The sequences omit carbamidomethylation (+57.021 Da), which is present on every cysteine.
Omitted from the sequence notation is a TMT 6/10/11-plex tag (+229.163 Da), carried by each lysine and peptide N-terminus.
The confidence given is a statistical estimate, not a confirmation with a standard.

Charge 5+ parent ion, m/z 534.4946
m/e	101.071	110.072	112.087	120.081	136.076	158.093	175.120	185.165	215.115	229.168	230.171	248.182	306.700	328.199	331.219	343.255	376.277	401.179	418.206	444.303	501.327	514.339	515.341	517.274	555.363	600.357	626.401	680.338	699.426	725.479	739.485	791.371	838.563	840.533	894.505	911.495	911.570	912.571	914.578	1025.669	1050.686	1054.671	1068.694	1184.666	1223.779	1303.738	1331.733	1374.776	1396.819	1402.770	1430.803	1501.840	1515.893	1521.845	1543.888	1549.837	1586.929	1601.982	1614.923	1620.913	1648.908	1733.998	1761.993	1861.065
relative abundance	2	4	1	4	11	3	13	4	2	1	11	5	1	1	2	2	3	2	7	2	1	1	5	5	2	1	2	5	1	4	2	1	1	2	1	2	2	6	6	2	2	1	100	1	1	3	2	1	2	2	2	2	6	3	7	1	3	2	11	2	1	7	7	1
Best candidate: IVGCSVHKGFAFVQYVNER
Confidence: very high
PTMs: only the fixed ones | Elemental formula: C116[13C]8H192N30[15N]2O31S | Calculated mass: 2667.4361 Da | Precursor error: +0.2 ppm | Bond coverage: 10 of 18 | Observed mass: 2667.437 Da | Residues the ladder does not order: V2-G9, N17-E18
Explained peaks:
175.120  y1 +R
418.206  y3 +NE
517.274  y4 +V
680.338  y5 +Y
343.255  b1 +I
1396.819  b9
1543.888  b10 +F
1614.923  b11 +A
1761.993  b12 +F
1861.065  b13 +V
158.093  y1-NH3
401.179  y3-NH3
791.371  y6-NH3
1515.893  a10
1586.929  a11
1733.998  a12
101.071  immonium Q
110.072  immonium H
112.087  immonium R-NH3
120.081  immonium F
136.076  immonium Y
230.171  whole tag

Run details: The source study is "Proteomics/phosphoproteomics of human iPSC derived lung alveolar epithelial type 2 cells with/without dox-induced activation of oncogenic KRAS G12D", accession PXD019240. Derived from Homo sapiens. Conditions of this sample: strain: iPSC line with NKX2-1 GFP and SFTPC tdTomato reporters; material: iPSC-derived alveolar epithelial type 2 cells; genotype: doxycycline-inducible KRAS G12D in AAVS1; extract: whole proteome; tmt mix: doxycycline vs vehicle. Protein digestion was performed with trypsin. Instrument of acquisition: Q Exactive HF-X. These are deconvoluted peaks, so an ion of higher charge, the precursor included, can appear at its 1+ m/z.